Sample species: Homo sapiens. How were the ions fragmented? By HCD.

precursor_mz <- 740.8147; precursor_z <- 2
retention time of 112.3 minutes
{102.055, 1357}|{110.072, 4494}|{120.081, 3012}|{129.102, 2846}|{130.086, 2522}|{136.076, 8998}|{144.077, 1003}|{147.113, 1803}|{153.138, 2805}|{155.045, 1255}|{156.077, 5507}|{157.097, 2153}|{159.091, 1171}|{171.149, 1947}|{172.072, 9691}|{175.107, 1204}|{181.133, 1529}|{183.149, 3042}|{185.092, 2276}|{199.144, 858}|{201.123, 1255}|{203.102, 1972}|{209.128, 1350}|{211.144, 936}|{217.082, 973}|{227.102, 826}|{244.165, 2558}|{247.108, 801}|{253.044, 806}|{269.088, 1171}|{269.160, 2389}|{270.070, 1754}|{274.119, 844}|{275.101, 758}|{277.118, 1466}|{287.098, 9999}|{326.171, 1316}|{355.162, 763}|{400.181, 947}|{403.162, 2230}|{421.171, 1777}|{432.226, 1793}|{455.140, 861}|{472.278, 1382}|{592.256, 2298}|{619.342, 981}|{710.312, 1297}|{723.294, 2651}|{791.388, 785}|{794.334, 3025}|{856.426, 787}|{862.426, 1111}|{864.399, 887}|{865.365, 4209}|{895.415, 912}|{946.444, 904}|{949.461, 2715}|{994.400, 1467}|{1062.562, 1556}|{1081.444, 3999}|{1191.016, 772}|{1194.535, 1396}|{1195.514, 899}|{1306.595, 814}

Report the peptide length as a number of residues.
Its length is 13 residues.

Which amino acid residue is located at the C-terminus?
Histidine (H)

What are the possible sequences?
#1 NGDLSEAAMC[+57.0215]YIH, 99%

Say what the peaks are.
y1 = 156.077, y2 = 269.160, y3 = 432.226, y4 = 592.256, y5 = 723.294, y6 = 794.334, y7 = 865.365, y8 = 994.400, y9 = 1081.444, y10 = 1194.535, b2 = 172.072, b3 = 287.098, b4 = 400.181, b2-NH3 = 155.045, b3-H2O = 269.088, b3-NH3 = 270.070, a2 = 144.077, int. LS = 201.123, int. SE = 217.082, int. EAAM = 403.162, int. MC[+57.0215]Y = 455.140, Imm-E = 102.055, Imm-H = 110.072, Imm-Y = 136.076

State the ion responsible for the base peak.
The peak at m/z 287.098 is the ion b3, which here means the first 3 residues (NGD), charge 1+.

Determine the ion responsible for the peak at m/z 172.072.
The identity of the m/z 172.072 peak is b2: the first 2 residues (NG), charge 1+.

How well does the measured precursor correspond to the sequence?
Using the theoretical m/z of 740.8134, one obtains an error of +1.8 ppm.